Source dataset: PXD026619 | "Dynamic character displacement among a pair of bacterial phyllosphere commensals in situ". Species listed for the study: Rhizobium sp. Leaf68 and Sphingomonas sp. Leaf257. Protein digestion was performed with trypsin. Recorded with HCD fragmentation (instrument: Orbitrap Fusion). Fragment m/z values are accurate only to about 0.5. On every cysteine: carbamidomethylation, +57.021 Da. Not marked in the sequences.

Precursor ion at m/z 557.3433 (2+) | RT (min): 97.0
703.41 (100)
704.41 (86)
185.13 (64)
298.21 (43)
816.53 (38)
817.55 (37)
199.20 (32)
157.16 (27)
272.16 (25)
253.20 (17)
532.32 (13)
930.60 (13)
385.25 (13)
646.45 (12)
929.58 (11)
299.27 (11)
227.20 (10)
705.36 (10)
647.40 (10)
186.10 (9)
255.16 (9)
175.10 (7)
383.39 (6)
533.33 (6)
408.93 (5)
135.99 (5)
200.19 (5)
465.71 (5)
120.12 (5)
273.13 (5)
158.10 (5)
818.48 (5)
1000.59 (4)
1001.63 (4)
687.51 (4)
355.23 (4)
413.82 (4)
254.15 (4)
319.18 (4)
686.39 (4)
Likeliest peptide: LALIGNFLPR (prob. 80%); else IALIGNFLPR (prob. 20%)
Mass alone cannot separate the I and L versions.
Fragment matches (best match):
175.10	y1
272.16	y2
385.25	y3
532.32	y4
646.45	y5
703.41	y6
816.53	y7
408.93	y7^2
929.58	y8
1000.59	y9
185.13	b2
298.21	b3
255.16	y2-17
686.39	y6-17
157.16	a2
383.39	a4
120.12	immonium F
533.33	y4 isotope